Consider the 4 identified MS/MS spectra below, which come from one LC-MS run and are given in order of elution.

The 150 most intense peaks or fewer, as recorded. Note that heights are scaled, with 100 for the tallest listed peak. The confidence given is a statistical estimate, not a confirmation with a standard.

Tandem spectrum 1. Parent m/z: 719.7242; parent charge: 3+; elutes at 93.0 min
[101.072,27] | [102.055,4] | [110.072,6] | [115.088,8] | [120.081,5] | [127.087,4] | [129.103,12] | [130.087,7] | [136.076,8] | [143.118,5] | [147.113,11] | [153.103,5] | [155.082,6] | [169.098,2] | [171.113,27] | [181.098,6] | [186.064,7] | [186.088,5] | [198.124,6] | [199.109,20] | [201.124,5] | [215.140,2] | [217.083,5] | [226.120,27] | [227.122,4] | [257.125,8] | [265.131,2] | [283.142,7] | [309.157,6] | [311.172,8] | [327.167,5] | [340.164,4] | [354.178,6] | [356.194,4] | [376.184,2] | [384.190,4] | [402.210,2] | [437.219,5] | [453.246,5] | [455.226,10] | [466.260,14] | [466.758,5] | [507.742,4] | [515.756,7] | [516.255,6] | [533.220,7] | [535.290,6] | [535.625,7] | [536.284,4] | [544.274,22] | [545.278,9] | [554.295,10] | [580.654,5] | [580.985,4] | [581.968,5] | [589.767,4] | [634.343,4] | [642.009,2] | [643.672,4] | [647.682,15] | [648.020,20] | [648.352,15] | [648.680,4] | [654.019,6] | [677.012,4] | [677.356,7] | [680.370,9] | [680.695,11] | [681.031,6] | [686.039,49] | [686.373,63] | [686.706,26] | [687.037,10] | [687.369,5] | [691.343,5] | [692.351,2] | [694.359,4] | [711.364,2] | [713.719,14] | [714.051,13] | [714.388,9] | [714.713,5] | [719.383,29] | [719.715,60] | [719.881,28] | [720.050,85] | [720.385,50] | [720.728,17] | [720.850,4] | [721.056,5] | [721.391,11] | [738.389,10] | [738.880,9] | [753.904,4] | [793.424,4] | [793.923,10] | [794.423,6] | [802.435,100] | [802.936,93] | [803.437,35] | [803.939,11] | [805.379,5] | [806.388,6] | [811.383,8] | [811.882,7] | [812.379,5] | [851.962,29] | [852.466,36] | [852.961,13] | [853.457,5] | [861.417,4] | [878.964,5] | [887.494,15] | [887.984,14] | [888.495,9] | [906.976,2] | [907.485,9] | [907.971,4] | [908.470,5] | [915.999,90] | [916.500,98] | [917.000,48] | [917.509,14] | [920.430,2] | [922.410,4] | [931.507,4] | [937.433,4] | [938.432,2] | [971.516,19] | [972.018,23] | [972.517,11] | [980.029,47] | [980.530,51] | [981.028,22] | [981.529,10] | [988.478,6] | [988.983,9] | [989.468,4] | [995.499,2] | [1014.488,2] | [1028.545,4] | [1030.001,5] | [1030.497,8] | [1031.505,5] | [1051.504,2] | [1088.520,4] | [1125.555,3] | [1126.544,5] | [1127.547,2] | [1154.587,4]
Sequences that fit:
- TPQGAVPAYLLDREGQSRAK | fairly high, 90%
PTMs: none | Precursor error: +7.9 ppm | Explained intensity: 63% | Bonds covered: 9 of 19 | Order not fixed by the main ion series: A8-D12, R13-A19
Interpreted peaks:
* 802.435 = y14^2+
* 916.500 = y17^2+ 13C
* 802.936 = y14^2+ 13C
* 915.999 = y17^2+
* 686.373 = y19^3+ 13C
* 980.530 = y18^2+ 13C
* 686.039 = y19^3+
* 917.000 = y17^2+ 13C2
* 980.029 = y18^2+
* 852.466 = y15^2+ 13C
* 803.437 = y14^2+ 13C2
* 851.962 = y15^2+
* 101.072 = imm(Q)
* 226.120 = internal PQ
* 171.113 = a2
* 686.706 = y19^3+ 13C2
* 972.018 = y18-NH3^2+ 13C
* 981.028 = y18^2+ 13C2
* 199.109 = b2
* 971.516 = y18-NH3^2+
* 887.494 = y16^2+
* 466.260 = y8^2+
* 713.719 = prec-H2O^3+
* 917.509 = y17^2+ 13C3
* 714.051 = prec-H2O^3+ 13C
* 852.961 = y15^2+ 13C2
* 129.103 = y1-H2O
* 147.113 = y1
* 803.939 = y14^2+ 13C3
* 972.517 = y18-NH3^2+ 13C2
* 687.037 = y19^3+ 13C3
* 793.923 = y14-NH3^2+
* 981.529 = y18^2+ 13C3
* 554.295 = b6
* 455.226 = b5
* 907.485 = y17-NH3^2+
* 714.388 = prec-H2O^3+ 13C2
* 257.125 = internal QGA
* 136.076 = imm(Y)
* 130.087 = y1-NH3
* 283.142 = internal PQG
* 794.423 = y14-NH3^2+ 13C
* 354.178 = internal PQGA
* 181.098 = b2-H2O
* 198.124 = internal PQ-CO
* 309.157 = b3-H2O
* 853.457 = y15^2+ 13C3
* 327.167 = b3
* 201.124 = y2-NH3
* 466.758 = y8^2+ 13C
* 453.246 = internal PQGAV
* 437.219 = b5-H2O
* 878.964 = y16-NH3^2+
* 186.088 = internal QG
* 753.904 = y13^2+
* 102.055 = imm(E)
* 356.194 = a4
* 536.284 = b6-H2O
* 793.424 = y14-H2O^2+
* 384.190 = b4
* 227.122 = internal PQ 13C
* 931.507 = y8
* 1028.545 = y19^2+
* 169.098 = internal PA
Further peaks fit a co-eluting peptide: ESVNSHVTTLGPQNFPANDK (3+, m/z 719.02): b2 217.083, y3 376.184, y5 544.274, y6 691.343, y9 1030.497, b11 1125.555

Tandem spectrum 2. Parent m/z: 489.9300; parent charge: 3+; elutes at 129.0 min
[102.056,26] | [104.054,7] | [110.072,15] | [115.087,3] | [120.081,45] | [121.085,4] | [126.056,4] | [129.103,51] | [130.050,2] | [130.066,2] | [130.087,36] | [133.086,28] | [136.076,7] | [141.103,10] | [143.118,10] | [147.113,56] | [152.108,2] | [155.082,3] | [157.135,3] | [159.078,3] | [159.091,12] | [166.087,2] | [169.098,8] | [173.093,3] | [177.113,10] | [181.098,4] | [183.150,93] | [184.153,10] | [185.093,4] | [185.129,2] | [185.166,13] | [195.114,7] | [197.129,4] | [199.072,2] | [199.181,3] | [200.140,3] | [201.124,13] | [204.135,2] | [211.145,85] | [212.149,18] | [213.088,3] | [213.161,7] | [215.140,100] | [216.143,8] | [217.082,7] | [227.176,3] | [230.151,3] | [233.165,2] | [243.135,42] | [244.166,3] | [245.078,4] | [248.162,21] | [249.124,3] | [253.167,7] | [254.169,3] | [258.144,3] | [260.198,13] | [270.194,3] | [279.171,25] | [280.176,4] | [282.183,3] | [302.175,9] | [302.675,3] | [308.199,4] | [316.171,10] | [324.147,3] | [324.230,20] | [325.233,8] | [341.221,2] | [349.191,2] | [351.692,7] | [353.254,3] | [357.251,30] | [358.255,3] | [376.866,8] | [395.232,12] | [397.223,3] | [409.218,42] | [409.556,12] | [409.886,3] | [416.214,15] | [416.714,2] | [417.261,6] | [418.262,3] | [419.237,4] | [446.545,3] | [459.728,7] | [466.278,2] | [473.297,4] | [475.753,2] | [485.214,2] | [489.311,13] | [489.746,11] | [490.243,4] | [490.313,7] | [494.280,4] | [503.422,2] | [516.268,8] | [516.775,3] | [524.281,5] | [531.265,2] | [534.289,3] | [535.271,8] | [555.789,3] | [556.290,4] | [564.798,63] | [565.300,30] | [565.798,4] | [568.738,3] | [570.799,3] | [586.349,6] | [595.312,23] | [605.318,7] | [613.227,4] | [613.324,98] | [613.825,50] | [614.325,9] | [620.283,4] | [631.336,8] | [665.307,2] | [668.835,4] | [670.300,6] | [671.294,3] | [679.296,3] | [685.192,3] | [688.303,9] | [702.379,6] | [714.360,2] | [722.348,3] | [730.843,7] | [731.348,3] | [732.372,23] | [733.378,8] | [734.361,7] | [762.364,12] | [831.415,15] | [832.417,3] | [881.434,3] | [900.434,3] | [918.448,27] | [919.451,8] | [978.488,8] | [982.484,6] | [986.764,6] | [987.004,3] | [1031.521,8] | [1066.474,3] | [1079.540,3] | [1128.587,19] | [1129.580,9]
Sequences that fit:
- LEPPLWHAEFTK | high, 99%
PTMs: none | Precursor error: +8.4 ppm | Explained intensity: 67% | Bonds covered: 10 of 11 | Order not fixed by the main ion series: L1-E2
Interpreted peaks:
* 215.140 = a2
* 613.324 = y10^2+
* 183.150 = internal PL-CO
* 211.145 = internal PL
* 564.798 = y9^2+
* 147.113 = y1
* 129.103 = y1-H2O
* 613.825 = y10^2+ 13C
* 120.081 = imm(F)
* 409.218 = y10^3+
* 243.135 = b2
* 130.087 = y1-NH3
* 565.300 = y9^2+ 13C
* 918.448 = y7
* 102.056 = imm(E)
* 732.372 = y6
* 595.312 = y5
* 248.162 = y2
* 1128.587 = y9
* 212.149 = internal PL 13C
* 110.072 = imm(H)
* 159.091 = imm(W)
* 409.556 = y10^3+ 13C
* 395.232 = y3
* 184.153 = internal PL-CO 13C
* 614.325 = y10^2+ 13C2
* 216.143 = a2 13C
* 631.336 = internal PPLWH
* 919.451 = y7 13C
* 1031.521 = y8
* 376.866 = y9^3+
* 516.268 = y8^2+
* 733.378 = y6 13C
* 605.318 = internal PLWHA
* 459.728 = y7^2+
* 734.361 = internal PLWHAE
* 195.114 = internal PP
* 702.379 = internal PPLWHA
* 524.281 = y4
* 308.199 = internal PPL
* 556.290 = y9-NH3^2+
* 419.237 = b4-H2O
* 565.798 = y9^2+ 13C2
* 494.280 = internal PPLW
* 121.085 = imm(F) 13C
* 668.835 = y11-H2O^2+
* 397.223 = internal PLW
* 516.775 = y8^2+ 13C
* 324.147 = internal WH
* 900.434 = y7-H2O
* 249.124 = internal FT
* 230.151 = y2-H2O
* 555.789 = y9-H2O^2+
* 714.360 = y6-H2O
* 485.214 = internal HAEF

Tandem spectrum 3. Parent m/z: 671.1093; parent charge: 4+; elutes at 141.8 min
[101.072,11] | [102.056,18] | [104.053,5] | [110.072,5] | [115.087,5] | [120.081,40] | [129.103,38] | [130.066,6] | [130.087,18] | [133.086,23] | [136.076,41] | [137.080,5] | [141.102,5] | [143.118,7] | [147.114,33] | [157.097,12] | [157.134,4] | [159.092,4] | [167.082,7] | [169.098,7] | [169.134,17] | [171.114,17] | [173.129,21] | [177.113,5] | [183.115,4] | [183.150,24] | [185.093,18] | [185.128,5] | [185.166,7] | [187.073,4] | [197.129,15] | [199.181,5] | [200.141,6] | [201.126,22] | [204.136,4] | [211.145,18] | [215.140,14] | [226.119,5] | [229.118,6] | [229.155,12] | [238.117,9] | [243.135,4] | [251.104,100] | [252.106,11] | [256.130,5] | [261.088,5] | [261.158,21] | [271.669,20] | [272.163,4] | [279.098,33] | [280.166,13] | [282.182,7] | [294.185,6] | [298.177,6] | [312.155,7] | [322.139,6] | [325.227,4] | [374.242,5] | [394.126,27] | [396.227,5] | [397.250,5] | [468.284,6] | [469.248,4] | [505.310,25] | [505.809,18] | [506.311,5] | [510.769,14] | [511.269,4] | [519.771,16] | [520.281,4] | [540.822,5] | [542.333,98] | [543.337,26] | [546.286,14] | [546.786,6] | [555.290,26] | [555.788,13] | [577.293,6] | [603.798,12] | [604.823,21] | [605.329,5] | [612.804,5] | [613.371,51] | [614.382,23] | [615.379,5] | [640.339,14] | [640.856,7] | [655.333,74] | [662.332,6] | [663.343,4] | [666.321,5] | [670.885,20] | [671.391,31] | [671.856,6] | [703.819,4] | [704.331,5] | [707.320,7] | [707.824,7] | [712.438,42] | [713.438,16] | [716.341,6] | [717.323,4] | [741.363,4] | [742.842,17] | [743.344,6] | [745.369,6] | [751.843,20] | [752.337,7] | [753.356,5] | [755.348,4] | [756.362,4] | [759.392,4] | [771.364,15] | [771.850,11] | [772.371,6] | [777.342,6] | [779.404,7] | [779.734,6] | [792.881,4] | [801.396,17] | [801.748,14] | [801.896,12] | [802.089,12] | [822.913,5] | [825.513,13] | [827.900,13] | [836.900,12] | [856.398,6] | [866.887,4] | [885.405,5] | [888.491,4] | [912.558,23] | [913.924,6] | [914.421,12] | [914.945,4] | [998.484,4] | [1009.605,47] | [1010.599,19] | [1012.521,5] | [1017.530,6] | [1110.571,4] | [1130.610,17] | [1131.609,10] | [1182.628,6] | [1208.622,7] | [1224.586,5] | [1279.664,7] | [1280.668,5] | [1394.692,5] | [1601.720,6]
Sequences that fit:
- DYDPVAARQGQETAVAPSLVAPALNK | high, 99%
PTMs: none | Precursor error: +9.7 ppm | Explained intensity: 58% | Bonds covered: 14 of 25 | Order not fixed by the main ion series: D1-Y2, P4-T13, P22-A23
Interpreted peaks:
* 251.104 = a2
* 542.333 = y5
* 613.371 = y6
* 1009.605 = y10
* 712.438 = y7
* 136.076 = imm(Y)
* 129.103 = y1-H2O
* 147.114 = y1
* 279.098 = b2
* 394.126 = b3
* 543.337 = y5 13C
* 505.310 = y10^2+
* 912.558 = y9
* 201.126 = internal SL
* 261.158 = y2
* 173.129 = internal SL-CO
* 751.843 = b14^2+
* 271.669 = y5^2+
* 1010.599 = y10 13C
* 185.093 = internal PS
* 102.056 = imm(E)
* 505.809 = y10^2+ 13C
* 130.087 = y1-NH3
* 171.114 = internal VA
* 742.842 = b14-H2O^2+
* 801.396 = b15^2+
* 169.134 = internal PV-CO
* 713.438 = y7 13C
* 197.129 = internal PV
* 280.166 = internal PSL-H2O
* 825.513 = y8
* 827.900 = b16-H2O^2+
* 801.896 = b15^2+ 13C
* 836.900 = b16^2+
* 157.097 = internal PS-CO
* 101.072 = imm(Q)
* 252.106 = a2 13C
* 169.098 = internal AP
* 282.182 = internal PAL
* 167.082 = internal PS-H2O
* 312.155 = internal DPV
* 707.320 = b13-H2O^2+
* 707.824 = b13-H2O^2+ 13C
* 143.118 = internal VA-CO
* 743.344 = b14-H2O^2+ 13C
* 298.177 = internal PSL
* 716.341 = b13^2+
* 468.284 = internal PSLVA
* 374.242 = y3
* 256.130 = internal APS
* 540.822 = y11^2+
* 185.128 = internal AL
* 506.311 = y10^2+ 13C2
* 261.088 = b2-H2O
* 137.080 = imm(Y) 13C
* 396.227 = internal PALN
* 141.102 = internal AP-CO
* 397.250 = internal PSLV
* 1110.571 = b22-NH3^2+
* 792.881 = b15-NH3^2+
* 157.134 = internal AL-CO
* 998.484 = b9-H2O
* 888.491 = y18-H2O^2+
* 272.163 = internal TAV
* 183.115 = internal SL-H2O

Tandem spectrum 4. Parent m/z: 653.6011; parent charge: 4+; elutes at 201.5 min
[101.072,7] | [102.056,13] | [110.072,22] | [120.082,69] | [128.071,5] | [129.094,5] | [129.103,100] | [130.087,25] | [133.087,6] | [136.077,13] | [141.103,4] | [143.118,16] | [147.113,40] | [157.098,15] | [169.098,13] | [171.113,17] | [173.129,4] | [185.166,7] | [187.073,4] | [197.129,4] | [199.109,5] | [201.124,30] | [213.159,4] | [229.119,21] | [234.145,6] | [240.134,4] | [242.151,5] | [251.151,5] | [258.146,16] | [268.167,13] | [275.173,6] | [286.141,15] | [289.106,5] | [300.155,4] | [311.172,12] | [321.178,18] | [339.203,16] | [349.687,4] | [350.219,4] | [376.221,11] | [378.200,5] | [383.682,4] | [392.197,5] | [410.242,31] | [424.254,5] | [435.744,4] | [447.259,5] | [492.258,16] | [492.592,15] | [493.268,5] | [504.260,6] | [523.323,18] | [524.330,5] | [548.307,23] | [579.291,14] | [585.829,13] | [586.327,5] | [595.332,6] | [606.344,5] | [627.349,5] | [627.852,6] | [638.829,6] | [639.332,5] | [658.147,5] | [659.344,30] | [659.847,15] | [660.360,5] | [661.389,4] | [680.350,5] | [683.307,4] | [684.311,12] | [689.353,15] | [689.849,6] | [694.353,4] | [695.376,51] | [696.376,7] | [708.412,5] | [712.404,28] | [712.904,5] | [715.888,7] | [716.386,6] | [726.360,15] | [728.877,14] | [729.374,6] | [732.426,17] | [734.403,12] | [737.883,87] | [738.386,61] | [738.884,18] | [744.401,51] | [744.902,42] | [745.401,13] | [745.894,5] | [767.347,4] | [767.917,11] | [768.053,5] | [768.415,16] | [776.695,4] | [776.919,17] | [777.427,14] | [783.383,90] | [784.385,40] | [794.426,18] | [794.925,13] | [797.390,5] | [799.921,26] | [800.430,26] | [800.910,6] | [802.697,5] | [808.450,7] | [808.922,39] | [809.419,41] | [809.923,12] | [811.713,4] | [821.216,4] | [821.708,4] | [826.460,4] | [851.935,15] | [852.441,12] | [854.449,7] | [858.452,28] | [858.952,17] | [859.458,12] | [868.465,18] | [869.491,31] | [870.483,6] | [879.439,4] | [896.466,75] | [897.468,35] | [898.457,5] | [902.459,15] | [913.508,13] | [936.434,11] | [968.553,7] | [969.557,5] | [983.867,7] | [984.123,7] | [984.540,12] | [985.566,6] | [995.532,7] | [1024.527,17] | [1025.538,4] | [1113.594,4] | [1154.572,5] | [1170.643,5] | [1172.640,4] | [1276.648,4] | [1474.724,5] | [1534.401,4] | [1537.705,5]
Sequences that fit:
- PAVAALGDLTDLPTYEHIQTALSSK | high, 99%
PTMs: none | Precursor error: +8.1 ppm | Explained intensity: 37% | Bonds covered: 20 of 24 | Order not fixed by the main ion series: P1-A2, G7-D8, T20-L22
Interpreted peaks:
* 129.103 = y1-H2O
* 737.883 = y13^2+
* 738.386 = y13^2+ 13C
* 695.376 = b8
* 147.113 = y1
* 410.242 = b5
* 130.087 = y1-NH3
* 110.072 = imm(H)
* 321.178 = y3
* 794.426 = y14^2+
* 523.323 = b6
* 738.884 = y13^2+ 13C2
* 1024.527 = b11
* 339.203 = b4
* 492.258 = y13^3+
* 851.935 = y15^2+
* 286.141 = internal LGD
* 689.353 = y12^2+
* 902.459 = y16^2+
* 492.592 = y13^3+ 13C
* 728.877 = y13-H2O^2+
* 102.056 = imm(E)
* 794.925 = y14^2+ 13C
* 268.167 = b3
* 136.077 = imm(Y)
* 169.098 = b2
* 984.540 = y9
* 734.403 = y7
* 852.441 = y15^2+ 13C
* 696.376 = b8 13C
* 101.072 = imm(Q)
* 808.450 = b9
* 234.145 = y2
* 689.849 = y12^2+ 13C
* 729.374 = y13-H2O^2+ 13C
* 638.829 = y11^2+
* 639.332 = y11^2+ 13C
* 424.254 = y8^2+
* 680.350 = y12-H2O^2+
* 606.344 = y6
* 242.151 = internal AVA
* 524.330 = b6 13C
* 141.103 = a2
* 1025.538 = b11 13C
* 1113.594 = y10
* 1276.648 = y11
Further peaks fit a co-eluting peptide: VIHDNFGIVEGLM(+15.99)TTVHAITATQK (4+, m/z 653.59): b2 213.159, y2 275.173, b3 350.219, y3 376.221, y4 447.259, y5 548.307, b5 579.291, y6 661.389, b6 726.360, y7 732.426, b7 783.383, y8 869.491, b8 896.466, y9 968.553, b9 995.532, y11 1170.643

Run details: The sample was sourced from Homo sapiens. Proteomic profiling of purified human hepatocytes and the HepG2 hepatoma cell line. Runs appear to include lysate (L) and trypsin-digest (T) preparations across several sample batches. Recorded for this sample: method: Q Exactive, LC-MS/MS. The peptides result from digestion with trypsin. Fragmentation used: HCD.